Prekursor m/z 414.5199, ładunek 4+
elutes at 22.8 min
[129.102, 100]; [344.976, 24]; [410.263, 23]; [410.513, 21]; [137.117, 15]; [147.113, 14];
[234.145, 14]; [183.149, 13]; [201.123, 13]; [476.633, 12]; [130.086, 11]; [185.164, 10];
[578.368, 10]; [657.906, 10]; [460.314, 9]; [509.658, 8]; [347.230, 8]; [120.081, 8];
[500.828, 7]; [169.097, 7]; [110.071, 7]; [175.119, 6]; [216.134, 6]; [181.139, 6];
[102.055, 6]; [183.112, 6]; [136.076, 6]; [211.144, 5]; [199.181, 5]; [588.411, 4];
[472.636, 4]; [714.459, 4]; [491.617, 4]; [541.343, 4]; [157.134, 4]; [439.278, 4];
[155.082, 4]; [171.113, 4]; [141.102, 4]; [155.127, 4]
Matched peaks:
  102.055 E immonium
  129.102 y1-H2O
  130.086 y1-NH3
  147.113 y1
  211.144 b2-NH3
  216.134 y2-H2O
  234.145 y2
  347.230 y3
  410.263 p-NH3(4+)
  410.513 p-NH3(4+) iso1
  460.314 y4
  476.633 y13(3+)
  500.828 y9(2+)
  509.658 y14(3+)
  588.411 y5
  657.906 y12(2+)
  714.459 y13(2+)
Leading candidate: KVLGEKGKNIKIISK (99%)
Precursor error: -0.0 ppm
Intensity explained: 61%
Neutral mass: 1654.050 Da
Residues whose order the peaks leave open: G4-K6, G7-I10

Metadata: Sample: Homo sapiens. Sample conditions: material: cell lysate; method: SILAC, Q Exactive; silac pair: MCF-10A vs MCF-7. Digestion of the proteins employed trypsin. Fragmentation: HCD.